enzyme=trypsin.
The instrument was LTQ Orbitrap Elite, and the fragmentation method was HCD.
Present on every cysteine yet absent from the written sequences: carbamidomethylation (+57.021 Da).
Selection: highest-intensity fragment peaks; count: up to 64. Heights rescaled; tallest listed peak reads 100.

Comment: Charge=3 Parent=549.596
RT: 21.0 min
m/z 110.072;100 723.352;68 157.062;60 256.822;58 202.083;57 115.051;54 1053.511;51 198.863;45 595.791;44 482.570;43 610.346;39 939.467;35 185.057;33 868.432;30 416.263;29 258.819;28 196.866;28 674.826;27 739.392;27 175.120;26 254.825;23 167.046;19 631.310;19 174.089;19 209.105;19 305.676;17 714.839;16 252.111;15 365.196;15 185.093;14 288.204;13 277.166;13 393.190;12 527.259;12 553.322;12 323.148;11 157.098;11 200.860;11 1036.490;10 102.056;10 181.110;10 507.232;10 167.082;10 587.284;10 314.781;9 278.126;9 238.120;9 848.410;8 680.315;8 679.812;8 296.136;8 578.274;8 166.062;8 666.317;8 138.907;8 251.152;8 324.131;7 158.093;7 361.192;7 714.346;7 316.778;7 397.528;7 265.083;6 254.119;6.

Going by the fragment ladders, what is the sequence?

Precursor (3+) at m/z 549.596: neutral mass 1645.766 Da.

In the y series, reading runs from the C-terminus and begins at water plus a proton (19.018):
y1 175.120: +156.102 = R
y2 288.204: +113.084 = L/I
y3 416.263: +128.059 = Q
y4 553.322: +137.059 = H
y5 610.346: +57.024 = G
y6 739.392: +129.046 = E
y7 868.432: +129.040 = E
y8 939.467: +71.035 = A
y9 1053.511: +114.044 = N
Difference between MH+ and the last y ion: 593.26 = an unread stretch

The steps fix [593.26]NAEEGHQLR, where a mass stands for residues that they leave open. I and L are not distinguished.

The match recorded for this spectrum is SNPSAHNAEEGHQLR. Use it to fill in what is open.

The gap of 593.26 is SNPSAH, calculated 593.256.
The whole peptide comes to 1645.756 Da, against 1645.766 measured.

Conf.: 0.99
Fragment matches: imm(E) = 102.056, imm(H) = 110.072, PS-CO internal = 157.098, y1-NH3 = 158.093, PS-H2O internal = 167.082, a2 = 174.089, y1 = 175.120, AH-CO internal = 181.110, b2-NH3 = 185.057, PS internal = 185.093, b2 = 202.083, AH internal = 209.105, HN internal = 252.111, y4 2+ = 277.166, SAH-H2O internal = 278.126, y2 = 288.204, SAH internal = 296.136, y5 2+ = 305.676, AHN internal = 323.148, EGH internal = 324.131, y6-H2O 2+ = 361.192, PSAH internal = 393.190, y3 = 416.263, y13 3+ = 482.570, PSAHN internal = 507.232, y9 2+ = 527.259, y4 = 553.322, PSAHNA internal = 578.274, y10 2+ = 595.791, y5 = 610.346, y11 2+ = 631.310, y12-NH3 2+ = 666.317, y12 2+ = 674.826, y13-H2O 2+ = 714.346, y13-NH3 2+ = 714.839, y13 2+ = 723.352, y6 = 739.392, y7 = 868.432, y8 = 939.467, y9-NH3 = 1036.490, y9 = 1053.511